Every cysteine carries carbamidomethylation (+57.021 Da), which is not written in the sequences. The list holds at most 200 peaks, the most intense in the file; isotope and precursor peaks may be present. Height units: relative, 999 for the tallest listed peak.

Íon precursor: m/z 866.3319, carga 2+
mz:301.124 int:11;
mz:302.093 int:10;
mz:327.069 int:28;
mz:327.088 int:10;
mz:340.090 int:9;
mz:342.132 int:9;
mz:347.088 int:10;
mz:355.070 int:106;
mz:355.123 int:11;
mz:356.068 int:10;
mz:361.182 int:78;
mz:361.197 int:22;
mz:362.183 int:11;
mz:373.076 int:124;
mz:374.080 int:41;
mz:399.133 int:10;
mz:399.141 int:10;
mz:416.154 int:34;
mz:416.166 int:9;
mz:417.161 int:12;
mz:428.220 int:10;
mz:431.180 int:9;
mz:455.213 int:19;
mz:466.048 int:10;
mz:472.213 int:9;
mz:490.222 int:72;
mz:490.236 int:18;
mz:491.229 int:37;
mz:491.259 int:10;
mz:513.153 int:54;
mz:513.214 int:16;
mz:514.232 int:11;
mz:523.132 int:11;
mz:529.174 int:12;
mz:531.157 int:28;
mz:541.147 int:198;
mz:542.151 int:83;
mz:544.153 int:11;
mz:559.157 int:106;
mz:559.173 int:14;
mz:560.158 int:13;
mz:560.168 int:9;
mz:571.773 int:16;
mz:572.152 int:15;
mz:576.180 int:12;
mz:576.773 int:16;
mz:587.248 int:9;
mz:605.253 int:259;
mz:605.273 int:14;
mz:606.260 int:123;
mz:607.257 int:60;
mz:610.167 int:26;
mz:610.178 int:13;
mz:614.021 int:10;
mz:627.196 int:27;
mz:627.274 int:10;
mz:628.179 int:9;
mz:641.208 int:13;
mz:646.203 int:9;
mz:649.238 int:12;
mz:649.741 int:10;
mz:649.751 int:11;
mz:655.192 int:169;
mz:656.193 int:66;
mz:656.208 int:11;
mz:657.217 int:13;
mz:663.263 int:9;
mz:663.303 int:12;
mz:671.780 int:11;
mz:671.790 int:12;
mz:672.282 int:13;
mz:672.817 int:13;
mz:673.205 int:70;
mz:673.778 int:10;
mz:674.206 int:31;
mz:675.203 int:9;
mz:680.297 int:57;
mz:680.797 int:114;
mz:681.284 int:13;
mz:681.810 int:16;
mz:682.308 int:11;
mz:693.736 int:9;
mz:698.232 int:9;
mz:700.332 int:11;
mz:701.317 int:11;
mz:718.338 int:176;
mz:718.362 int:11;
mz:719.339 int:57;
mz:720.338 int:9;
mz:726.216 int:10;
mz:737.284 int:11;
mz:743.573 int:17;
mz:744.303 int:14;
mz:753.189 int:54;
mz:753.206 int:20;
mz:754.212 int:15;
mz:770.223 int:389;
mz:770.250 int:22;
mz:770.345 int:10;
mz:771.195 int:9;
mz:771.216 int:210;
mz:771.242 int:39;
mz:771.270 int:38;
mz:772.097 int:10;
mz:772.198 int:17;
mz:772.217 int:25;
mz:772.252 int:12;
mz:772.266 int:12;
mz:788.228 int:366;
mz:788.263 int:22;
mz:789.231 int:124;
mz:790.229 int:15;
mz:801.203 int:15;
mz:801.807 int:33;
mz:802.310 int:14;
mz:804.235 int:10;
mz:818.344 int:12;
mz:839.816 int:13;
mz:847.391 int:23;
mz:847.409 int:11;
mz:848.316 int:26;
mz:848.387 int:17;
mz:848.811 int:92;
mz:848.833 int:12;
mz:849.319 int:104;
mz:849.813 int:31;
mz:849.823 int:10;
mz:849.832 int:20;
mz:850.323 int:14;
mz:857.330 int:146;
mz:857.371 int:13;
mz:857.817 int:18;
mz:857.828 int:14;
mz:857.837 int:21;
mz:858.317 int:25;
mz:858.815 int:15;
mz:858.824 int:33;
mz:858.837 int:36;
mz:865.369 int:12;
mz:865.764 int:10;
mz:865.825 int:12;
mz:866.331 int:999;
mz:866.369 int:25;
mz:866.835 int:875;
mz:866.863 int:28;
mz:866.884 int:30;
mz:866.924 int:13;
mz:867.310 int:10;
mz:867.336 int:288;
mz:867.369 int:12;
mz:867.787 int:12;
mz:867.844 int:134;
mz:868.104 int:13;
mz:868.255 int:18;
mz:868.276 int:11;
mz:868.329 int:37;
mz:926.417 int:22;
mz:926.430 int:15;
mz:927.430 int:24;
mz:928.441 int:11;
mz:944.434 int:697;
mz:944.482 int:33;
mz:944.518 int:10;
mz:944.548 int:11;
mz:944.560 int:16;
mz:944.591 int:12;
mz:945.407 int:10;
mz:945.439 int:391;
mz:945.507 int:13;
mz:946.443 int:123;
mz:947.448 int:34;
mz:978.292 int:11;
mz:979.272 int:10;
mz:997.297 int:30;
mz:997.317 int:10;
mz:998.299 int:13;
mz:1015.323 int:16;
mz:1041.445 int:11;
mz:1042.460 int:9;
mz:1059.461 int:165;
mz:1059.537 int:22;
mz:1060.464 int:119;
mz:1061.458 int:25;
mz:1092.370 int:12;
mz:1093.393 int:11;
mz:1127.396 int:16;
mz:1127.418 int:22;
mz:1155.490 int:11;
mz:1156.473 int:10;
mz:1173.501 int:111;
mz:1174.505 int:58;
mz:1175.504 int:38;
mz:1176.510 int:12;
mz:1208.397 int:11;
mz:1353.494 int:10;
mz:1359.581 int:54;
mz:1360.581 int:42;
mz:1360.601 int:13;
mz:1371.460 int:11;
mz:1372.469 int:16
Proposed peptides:
1) EY(+79.97)WNDPELDEGER - almost certain, 99%
Elemental formula: C71H99N18O31P
Calculated monoisotopic mass: 1730.6461 Da
Share of listed intensity explained: 68%
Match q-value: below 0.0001
From protein: Protein KRI1 homolog (KRI1, Q8N9T8)
Organism: Homo sapiens
Observed mass: 1730.649 Da
Residues whose order the peaks leave open: G11-R13
Peak assignments:
866.331 parent^2
866.835 parent^2+i
944.434 y8
770.223 b5-18
788.228 b5
605.253 y5
771.216 b5-17
541.147 b3-18
718.338 y6
655.192 b4-18
1059.461 y9
857.330 parent-18^2
789.231 b5+i
373.076 b2
606.260 y5+i
1060.464 y9+i
1173.501 y10
355.070 b2-18
559.157 b3
542.151 b3-18+i
361.182 y3
490.222 y4
673.205 b4
656.193 b4-18+i
1174.505 y10+i
680.297 y11^2
719.339 y6+i
1359.581 y11
1360.581 y11+i
374.080 b2+i
1175.504 y10+2i
491.229 y4+i
416.154 internal-WND
858.824 parent-17^2+2i
801.807 y12^2
674.206 b4+i
997.297 b7-17
531.157 a3
858.317 parent-17^2+i
1061.458 y9+2i
847.391 y7
1127.418 b8
926.417 y8-18
455.213 internal-DPEL
868.255 b6-17
857.817 parent-17^2
848.387 y7+i
1372.469 b10+i
790.229 b5+2i
858.815 parent-17^2+2i
857.828 parent-18^2+i
802.310 y12^2+i
998.299 b7-17+i
560.158 b3+i
672.282 y11-17^2+i
417.161 internal-WND+i
1176.510 y10+3i
671.780 y11-17^2
1371.460 b10
1041.445 y9-18
1155.490 y10-18
362.183 y3+i
700.332 y6-18
701.317 y6-17
1156.473 y10-17
675.203 b4+2i
720.338 y6+2i
472.213 y4-18
587.248 y10^2
342.132 internal-DPE

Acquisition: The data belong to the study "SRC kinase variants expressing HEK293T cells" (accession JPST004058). The sample was prepared from Homo sapiens. The sample: strain: HEK293T; material: cell lysate; extract: TiO2 phosphopeptide enrichment. The peptides result from digestion with trypsin.